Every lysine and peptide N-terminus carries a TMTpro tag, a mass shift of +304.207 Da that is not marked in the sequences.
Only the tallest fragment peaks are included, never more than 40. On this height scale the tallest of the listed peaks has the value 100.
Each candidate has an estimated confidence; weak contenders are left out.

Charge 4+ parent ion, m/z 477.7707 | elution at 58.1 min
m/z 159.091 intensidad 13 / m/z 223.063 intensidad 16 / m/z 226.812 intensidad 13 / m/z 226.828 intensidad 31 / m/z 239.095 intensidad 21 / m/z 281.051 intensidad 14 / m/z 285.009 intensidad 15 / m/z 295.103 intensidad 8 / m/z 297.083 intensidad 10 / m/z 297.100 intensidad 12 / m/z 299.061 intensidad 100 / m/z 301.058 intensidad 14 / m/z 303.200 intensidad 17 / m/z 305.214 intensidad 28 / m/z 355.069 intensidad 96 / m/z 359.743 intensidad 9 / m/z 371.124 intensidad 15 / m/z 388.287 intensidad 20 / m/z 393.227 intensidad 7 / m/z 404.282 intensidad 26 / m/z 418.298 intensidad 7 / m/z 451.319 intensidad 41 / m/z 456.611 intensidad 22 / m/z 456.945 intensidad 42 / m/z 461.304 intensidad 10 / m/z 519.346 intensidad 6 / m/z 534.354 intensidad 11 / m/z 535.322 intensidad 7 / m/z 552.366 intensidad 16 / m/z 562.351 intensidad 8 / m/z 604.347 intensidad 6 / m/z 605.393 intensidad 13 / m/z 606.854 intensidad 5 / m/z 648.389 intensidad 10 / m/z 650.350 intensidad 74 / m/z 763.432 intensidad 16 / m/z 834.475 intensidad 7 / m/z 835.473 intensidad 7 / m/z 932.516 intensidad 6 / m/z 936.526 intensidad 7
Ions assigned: 159.091: immonium W | 305.214: whole tag | 393.227: b4^2 | 418.298: b1 | 451.319: y1 | 519.346: b2 | 534.354: y2-H2O | 552.366: y2 | 648.389: b3 | 932.516: b5
Leading candidate: LTEHFHTWTK - 0.90
Modifications: only the fixed ones; Chemical formula: C77[13C]14H136N18[15N]4O22; Theoretical neutral mass: 1907.0551 Da; Precursor mass error: -0.7 ppm; Intensity explained: 18%; Backbone bonds with an ion: 7 of 9; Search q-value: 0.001; Neutral mass: 1907.054 Da; Residues whose order the peaks leave open: H6-W8

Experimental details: The peptides come from proteins digested with trypsin. The instrument was Orbitrap Fusion Lumos.